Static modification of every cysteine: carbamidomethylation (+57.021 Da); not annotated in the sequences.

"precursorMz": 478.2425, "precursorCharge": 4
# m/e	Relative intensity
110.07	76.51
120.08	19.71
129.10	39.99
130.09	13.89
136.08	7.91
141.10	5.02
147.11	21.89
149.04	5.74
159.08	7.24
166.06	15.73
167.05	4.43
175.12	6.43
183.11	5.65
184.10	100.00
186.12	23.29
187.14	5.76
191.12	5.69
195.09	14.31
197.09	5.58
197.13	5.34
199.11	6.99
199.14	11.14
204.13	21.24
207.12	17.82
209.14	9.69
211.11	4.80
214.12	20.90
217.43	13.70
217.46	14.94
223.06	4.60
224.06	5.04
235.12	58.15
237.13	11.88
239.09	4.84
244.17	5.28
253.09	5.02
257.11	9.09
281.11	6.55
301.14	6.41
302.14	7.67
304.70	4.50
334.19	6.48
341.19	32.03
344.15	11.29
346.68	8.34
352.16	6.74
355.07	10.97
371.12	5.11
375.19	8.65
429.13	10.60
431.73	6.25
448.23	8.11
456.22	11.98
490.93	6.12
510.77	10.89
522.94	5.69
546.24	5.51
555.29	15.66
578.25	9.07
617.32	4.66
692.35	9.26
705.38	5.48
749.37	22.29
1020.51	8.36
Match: DK[+100.0160]PHVNVGTIGHVDHGK
ID confidence: 99%
Chemical formula: C82H128N26O27 | Share of listed intensity explained: 44% | Bond coverage: 12 of 16 | From protein: Elongation factor Tu, mitochondrial (Tufm, Q8BFR5) | Protein's organism: Mus musculus | Neutral mass: 1908.941 Da
Fragment annotation:
| m/z | ion |
|---|---|
| 147.11 | y1 |
| 204.13 | y2 |
| 341.19 | y3 |
| 456.22 | y4 |
| 555.29 | y5 |
| 692.35 | y6 |
| 346.68 | y6 2+ |
| 749.37 | y7 |
| 375.19 | y7 2+ |
| 431.73 | y8 2+ |
| 1020.51 | y10 |
| 510.77 | y10 2+ |
| 617.32 | y12 2+ |
| 522.94 | y15 3+ |
| 344.15 | b2 |
| 578.25 | b4 |
| 129.10 | y1-H2O |
| 130.09 | y1-NH3 |
| 186.12 | y2-H2O |
| 334.19 | internal-PHV |
| 352.16 | internal-HVD |
| 448.23 | internal-PHVN |
| 110.07 | imm. H |

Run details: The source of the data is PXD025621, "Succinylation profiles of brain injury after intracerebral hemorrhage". Sample organism: Mus musculus. The study asks how lysine succinylation of brain proteins changes after intracerebral hemorrhage in mice. Hemorrhage was induced by collagenase injection into the left striatum, with saline-injected sham controls. Brain tissue was taken 3 days later for label-free quantitative succinylproteomics, with three biological replicates per group. Sample details: strain: C57BL/6; material: brain tissue; treatment: sham (saline injection); time: 3 days after surgery; extract: succinyllysine-enriched peptides. The proteins had been digested by trypsin. Recorded with HCD fragmentation (instrument: Q Exactive HF).